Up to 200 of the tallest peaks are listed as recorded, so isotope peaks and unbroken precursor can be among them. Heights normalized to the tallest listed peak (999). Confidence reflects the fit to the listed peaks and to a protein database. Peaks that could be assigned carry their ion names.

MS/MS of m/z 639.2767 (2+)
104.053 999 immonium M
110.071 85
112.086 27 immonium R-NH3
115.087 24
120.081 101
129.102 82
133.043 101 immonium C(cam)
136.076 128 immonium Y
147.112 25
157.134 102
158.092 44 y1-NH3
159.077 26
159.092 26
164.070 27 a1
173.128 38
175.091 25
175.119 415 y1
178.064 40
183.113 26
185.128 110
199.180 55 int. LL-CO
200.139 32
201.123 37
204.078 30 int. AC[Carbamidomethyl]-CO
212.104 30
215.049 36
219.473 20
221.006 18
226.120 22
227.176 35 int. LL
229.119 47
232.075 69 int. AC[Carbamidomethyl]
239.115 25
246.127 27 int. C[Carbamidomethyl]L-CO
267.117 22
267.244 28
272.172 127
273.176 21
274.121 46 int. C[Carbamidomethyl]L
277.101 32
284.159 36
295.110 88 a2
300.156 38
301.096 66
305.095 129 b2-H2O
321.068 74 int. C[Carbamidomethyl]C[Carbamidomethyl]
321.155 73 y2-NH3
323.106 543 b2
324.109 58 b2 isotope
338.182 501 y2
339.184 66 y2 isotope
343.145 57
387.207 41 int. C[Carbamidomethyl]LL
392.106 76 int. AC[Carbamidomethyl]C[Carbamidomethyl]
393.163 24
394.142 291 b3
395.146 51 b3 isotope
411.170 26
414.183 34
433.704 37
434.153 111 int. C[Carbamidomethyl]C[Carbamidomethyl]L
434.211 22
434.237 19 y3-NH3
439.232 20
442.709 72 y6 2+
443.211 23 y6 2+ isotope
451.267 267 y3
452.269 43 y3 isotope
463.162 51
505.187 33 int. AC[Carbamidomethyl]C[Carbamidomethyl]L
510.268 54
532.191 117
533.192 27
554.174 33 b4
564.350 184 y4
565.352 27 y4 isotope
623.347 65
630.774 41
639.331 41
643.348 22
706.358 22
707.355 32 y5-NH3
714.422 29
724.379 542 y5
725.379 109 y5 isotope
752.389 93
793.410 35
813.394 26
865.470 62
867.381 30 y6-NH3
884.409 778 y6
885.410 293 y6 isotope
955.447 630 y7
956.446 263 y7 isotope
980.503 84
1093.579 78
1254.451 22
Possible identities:
1) [Formyl]-YMAC[Carbamidomethyl]C[Carbamidomethyl]LLYR [very likely, 85%]
2) something else [long shot, 15%]
Chemical formula: C55H84N14O15S3 | Theoretical neutral mass: 1276.5403 Da | Error: -1.1 ppm | Matched intensity: 75% | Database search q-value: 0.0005 | Measured neutral mass: 1276.539 Da | Order not fixed by the main ion series: Y1-M2

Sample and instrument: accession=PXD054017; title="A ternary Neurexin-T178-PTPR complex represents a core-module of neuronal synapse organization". The study covers Mus musculus and Rattus norvegicus. Proteins were proteolysed with trypsin.